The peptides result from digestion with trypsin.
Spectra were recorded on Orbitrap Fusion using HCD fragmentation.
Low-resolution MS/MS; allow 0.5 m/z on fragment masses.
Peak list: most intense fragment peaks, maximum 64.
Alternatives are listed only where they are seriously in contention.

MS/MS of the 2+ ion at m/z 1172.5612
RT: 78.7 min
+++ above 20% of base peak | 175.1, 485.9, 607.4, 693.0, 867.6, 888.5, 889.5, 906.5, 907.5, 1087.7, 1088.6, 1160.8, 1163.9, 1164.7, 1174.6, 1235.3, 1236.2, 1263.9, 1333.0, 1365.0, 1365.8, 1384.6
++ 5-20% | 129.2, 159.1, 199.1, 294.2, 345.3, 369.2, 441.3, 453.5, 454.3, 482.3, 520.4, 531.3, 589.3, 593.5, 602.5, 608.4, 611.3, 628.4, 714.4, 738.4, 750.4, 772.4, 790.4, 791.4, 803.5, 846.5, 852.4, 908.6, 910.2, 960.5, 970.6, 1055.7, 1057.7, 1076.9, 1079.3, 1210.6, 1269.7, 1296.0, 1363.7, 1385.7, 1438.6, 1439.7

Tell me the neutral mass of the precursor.
2343.108 Da, the result of (m/z minus 1.00728) times 2.

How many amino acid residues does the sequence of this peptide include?
Residues: 20.

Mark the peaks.
m/z 175.1: y(1)
m/z 607.4: y(4)
m/z 906.5: y(7)
m/z 1384.6: y(11)
m/z 693.0: y(11)++
m/z 750.4: y(12)++
m/z 867.6: y(14)++
m/z 1087.7: y(18)++
m/z 369.2: b(4)
m/z 482.3: b(5)
m/z 611.3: b(6)
m/z 960.5: b(9)
m/z 1210.6: b(11)
m/z 1438.6: b(13)
m/z 589.3: y(4)-H2O
m/z 888.5: y(7)-H2O
m/z 454.3: a(5)
m/z 1163.9: prec-H2O++
m/z 608.4: y(4) M+1
m/z 907.5: y(7) M+1
m/z 1385.7: y(11) M+1
m/z 1439.7: b(13) M+1

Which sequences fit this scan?
GLPTLEFSDSYLDSPDFRER - 0.99

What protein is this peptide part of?
Rho GTPase-activating protein 42 (Arhgap42, B2RQE8), residues 2 to 21.

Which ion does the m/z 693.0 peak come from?
The peak at m/z 693.0 is y(11)++: the last 11 residues (SYLDSPDFRER), charge 2+.

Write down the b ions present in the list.
b4, b5, b6, b9, b11 and b13.

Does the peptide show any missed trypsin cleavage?
1; cleavage was missed after R18.